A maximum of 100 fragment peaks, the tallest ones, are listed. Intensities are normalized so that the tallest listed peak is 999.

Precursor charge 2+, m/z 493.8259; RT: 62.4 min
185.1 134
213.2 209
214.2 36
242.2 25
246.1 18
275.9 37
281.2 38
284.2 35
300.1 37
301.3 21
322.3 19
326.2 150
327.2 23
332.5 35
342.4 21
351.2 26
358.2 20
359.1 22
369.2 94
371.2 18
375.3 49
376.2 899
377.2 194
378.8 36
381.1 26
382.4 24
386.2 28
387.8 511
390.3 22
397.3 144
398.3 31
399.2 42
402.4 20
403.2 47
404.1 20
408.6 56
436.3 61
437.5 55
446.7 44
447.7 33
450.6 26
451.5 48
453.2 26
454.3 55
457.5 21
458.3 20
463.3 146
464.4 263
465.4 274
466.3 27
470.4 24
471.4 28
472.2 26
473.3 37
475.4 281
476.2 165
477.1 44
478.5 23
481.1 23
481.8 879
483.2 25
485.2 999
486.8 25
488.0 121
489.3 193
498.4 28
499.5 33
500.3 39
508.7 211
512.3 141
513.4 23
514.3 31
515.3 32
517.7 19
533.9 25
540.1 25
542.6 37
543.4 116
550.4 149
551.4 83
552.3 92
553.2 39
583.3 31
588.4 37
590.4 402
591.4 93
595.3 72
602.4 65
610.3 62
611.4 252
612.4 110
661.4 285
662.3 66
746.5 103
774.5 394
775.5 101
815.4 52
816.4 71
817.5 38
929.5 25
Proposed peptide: IVLADVK[TMT6plex]
Est. probability: 98%
Other candidates: n/a
Mods: a TMT 6/10/11-plex tag on K7; Chemical formula: C43[13C]4H84N9[15N]O12; Monoisotopic mass: 985.6375 Da; Backbone bonds with an ion: 5 of 6; Observed mass: 985.637 Da; Stretches of unproven order: I1-V2
Peak labels:
a2: 185.1
b2: 213.2
b3: 326.2
y1: 376.2
y1 M+1: 377.2
y5 2+: 387.8
b4: 397.3
b4 M+1: 398.3
y2: 475.4
precursor-H2O 2+: 485.2
b5: 512.3
b5 M+1: 513.4
y3: 590.4
y3 M+1: 591.4
b6: 611.4
b6 M+1: 612.4
y4: 661.4
y4 M+1: 662.3
y5: 774.5
y5 M+1: 775.5

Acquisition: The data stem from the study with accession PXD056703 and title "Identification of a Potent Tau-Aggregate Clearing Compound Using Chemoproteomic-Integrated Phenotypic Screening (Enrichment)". The sample was taken from Homo sapiens. Conditions of this sample: strain: SH-SY5Y; material: cell lysate; extract: streptavidin enrichment of probe-labelled proteins. The digest was prepared with trypsin. Instrument = Orbitrap Fusion Lumos; fragmentation = CID. MS2 resolution: low (0.5 m/z tolerance).